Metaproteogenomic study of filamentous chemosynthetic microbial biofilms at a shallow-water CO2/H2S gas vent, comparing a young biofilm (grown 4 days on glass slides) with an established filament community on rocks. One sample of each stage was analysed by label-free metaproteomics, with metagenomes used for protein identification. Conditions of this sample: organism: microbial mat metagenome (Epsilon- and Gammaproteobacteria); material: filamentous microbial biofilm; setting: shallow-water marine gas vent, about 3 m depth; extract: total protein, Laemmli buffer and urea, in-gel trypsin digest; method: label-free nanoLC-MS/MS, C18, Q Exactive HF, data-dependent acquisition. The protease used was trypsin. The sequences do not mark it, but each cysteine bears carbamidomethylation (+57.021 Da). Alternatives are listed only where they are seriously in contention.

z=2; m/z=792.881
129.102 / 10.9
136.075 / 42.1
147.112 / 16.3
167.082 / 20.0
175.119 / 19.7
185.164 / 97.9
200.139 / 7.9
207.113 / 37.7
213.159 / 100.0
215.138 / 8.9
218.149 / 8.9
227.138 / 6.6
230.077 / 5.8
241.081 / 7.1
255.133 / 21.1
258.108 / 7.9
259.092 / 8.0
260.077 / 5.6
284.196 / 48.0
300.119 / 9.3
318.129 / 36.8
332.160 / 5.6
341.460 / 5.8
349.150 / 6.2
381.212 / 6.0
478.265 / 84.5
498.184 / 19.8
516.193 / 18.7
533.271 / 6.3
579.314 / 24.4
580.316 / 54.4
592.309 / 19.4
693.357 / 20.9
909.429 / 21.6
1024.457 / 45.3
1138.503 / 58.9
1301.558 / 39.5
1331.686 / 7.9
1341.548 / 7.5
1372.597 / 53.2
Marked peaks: 213.159 [b2], 185.164 [a2], 478.265 [y4], 1138.503 [y10], 1372.597 [y12], 284.196 [b3], 1024.457 [y9], 136.075 [imm. Y], 1301.558 [y11], 318.129 [int(DTT)], 909.429 [y8], 693.357 [y6], 592.309 [y5], 147.112 [y1], 129.102 [y1-H2O], 300.119 [int(DTT-H2O)], 218.149 [y2], 200.139 [y2-H2O], 349.150 [int(AYN)], 381.212 [y3], 230.077 [int(ND)], 332.160 [int(PYA)]
Possible peptides:
#1 VLAYNDDTTNPYAK (99%)
Mods: none | Elemental formula: C70H105N17O25 | Calculated mass: 1583.7468 Da | Matched intensity: 72% | Bond coverage: 11 of 13 | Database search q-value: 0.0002 | Measured neutral mass: 1583.747 Da | Stretches of unproven order: V1-L2, D7-T8